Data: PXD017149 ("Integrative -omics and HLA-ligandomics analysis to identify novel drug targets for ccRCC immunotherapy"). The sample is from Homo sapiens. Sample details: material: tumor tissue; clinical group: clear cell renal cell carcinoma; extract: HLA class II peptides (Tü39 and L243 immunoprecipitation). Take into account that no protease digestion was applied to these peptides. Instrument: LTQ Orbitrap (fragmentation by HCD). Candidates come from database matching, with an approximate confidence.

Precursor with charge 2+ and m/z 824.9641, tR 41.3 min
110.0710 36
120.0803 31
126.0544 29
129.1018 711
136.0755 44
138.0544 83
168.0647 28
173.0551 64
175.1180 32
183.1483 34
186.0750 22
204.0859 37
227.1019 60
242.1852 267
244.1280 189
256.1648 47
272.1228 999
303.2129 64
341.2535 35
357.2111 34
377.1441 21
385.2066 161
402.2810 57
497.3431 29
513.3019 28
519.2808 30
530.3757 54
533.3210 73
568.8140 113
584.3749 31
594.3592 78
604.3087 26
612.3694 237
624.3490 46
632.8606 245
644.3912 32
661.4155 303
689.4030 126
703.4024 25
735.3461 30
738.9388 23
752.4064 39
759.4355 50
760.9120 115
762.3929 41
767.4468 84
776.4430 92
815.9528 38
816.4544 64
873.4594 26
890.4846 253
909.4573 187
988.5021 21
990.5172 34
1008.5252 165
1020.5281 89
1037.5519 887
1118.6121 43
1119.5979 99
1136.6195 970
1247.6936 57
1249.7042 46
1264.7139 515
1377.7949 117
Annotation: 303.21 is y2 +RK | 402.28 is y3 +V | 530.38 is y4 +K | 661.42 is y5 +M | 776.44 is y6 +D | 890.48 is y7 +N | 1037.55 is y8 +F | 519.28 is y8^2 | 1136.62 is y9 +V | 568.81 is y9^2 | 1264.71 is y10 +K | 632.86 is y10^2 | 1377.79 is y11 +I | 689.40 is y11^2 | 738.94 is y12^2 +V | 767.45 is y13^2 +G | 173.06 is b2 +DG | 272.12 is b3 +V | 385.21 is b4 +I | 513.30 is b5 +K | 612.37 is b6 +V | 759.44 is b7 +F | 988.50 is b9 +ND | 129.10 is y1-H2O | 644.39 is y5-NH3 | 873.46 is y7-NH3 | 1020.53 is y8-NH3 | 1118.61 is y9-H2O | 1119.60 is y9-NH3 | 1247.69 is y10-NH3 | 624.35 is y10-NH3^2 | 594.36 is b6-H2O | 244.13 is a3 | 357.21 is a4 | 584.37 is a6 | 815.95 is prec-H2O^2 | 816.45 is prec-NH3^2 | 242.19 is IK internal | 341.25 is VIK internal | 377.14 is FND internal | 120.08 is immonium F
Proposed peptide: DGVIKVFNDMKVRK, 99%
Modified residues: none; Molecular formula: C73H125N21O20S; Precursor mass error: +0.4 ppm; Explained intensity: 85%; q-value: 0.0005